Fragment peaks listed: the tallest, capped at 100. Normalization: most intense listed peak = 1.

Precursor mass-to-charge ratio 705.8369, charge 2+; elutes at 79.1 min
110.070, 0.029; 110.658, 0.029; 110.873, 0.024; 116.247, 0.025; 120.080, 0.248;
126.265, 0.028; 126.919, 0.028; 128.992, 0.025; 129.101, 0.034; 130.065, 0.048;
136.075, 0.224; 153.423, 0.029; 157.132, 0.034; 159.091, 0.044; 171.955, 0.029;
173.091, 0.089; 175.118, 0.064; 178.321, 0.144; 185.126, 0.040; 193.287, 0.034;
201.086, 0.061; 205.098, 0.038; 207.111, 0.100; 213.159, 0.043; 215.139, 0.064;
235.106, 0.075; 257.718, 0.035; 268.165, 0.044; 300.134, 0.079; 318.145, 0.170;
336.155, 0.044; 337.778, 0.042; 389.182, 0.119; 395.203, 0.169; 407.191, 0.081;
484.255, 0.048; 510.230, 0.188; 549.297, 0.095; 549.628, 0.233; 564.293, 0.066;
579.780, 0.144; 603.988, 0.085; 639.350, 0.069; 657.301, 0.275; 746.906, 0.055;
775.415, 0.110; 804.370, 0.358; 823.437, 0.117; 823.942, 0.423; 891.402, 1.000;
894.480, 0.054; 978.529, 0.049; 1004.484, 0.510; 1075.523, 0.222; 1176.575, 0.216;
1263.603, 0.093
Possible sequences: {"FSTALSFFDGYR": "99%"}
Mods: none
Molecular formula: C67H91N15O19
Precursor error: -1.6 ppm
Share of listed intensity explained: 65%
Cleavages seen: 10 of 11
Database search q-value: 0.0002
Measured neutral mass: 1409.659 Da
Peptide ends: one end was not made by the enzyme
Identified fragments: 891.402 = y7, 1004.484 = y8, 804.370 = y6, 657.301 = y5, 120.080 = Imm-F, 136.075 = Imm-Y, 1075.523 = y9, 1176.575 = y10, 510.230 = y4, 318.145 = b3-H2O, 395.203 = y3, 579.780 = y10-H2O^2, 389.182 = b4-H2O, 207.111 = a2, 1263.603 = y11, 173.091 = internal TA, 407.191 = b4, 235.106 = b2, 175.118 = y1, 336.155 = b3, 185.126 = internal AL, 157.132 = internal AL-CO

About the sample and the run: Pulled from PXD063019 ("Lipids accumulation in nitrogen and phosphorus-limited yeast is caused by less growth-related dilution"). Organisms in this study: Yarrowia lipolytica and Rhodotorula toruloides. Experimental condition: strain: IFO0880; material: cells; method: label-free data-dependent acquisition, Orbitrap Fusion Lumos. Peptides were generated by digestion with trypsin. The experiment used HCD for fragmentation.